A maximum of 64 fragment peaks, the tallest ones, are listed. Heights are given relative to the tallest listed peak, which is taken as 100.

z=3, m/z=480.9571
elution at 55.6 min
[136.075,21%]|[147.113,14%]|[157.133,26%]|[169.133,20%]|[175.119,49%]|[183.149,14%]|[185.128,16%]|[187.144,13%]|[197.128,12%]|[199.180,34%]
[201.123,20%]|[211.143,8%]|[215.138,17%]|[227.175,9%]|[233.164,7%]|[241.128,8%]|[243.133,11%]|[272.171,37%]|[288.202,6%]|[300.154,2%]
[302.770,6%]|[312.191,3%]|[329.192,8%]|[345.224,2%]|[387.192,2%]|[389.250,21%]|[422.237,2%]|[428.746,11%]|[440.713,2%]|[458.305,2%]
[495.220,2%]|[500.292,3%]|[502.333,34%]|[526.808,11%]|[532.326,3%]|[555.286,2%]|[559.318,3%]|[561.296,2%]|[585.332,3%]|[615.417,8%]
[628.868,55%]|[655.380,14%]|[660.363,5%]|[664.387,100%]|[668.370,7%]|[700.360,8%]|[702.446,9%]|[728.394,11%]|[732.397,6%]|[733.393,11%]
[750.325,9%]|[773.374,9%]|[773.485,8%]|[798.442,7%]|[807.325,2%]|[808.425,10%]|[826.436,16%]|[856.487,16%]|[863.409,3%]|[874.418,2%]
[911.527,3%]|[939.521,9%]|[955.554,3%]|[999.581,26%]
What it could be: {"IATRPEASLLTIR": "99%"}
Modifications: none | Precursor error: +2.4 ppm | Matched intensity: 67% | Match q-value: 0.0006
Interpreted peaks:
a2 157.13
y1 175.12
b2 185.13
internal LT-CO 187.14
internal LT-H2O 197.13
internal LL-CO 199.18
internal SL 201.12
internal LT 215.14
internal LL 227.18
y2 288.20
internal ATR 329.19
y3 389.25
y9^2 500.29
y4 502.33
b10^2 526.81
y5 615.42
y11^2 628.87
y12-H2O^2 655.38
y12^2 664.39
b6 668.37
y6 702.45
y7 773.49
a8 798.44
b8-H2O 808.43
b8 826.44
a9 911.53
b9 939.52
y9 999.58

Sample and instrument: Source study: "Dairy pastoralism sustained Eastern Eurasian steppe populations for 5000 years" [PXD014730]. Experimental condition: organism: Homo sapiens (ancient); material: dental calculus; extract: demineralized, SP3 protein extraction. enzyme=trypsin. Analysis was carried out on Q Exactive.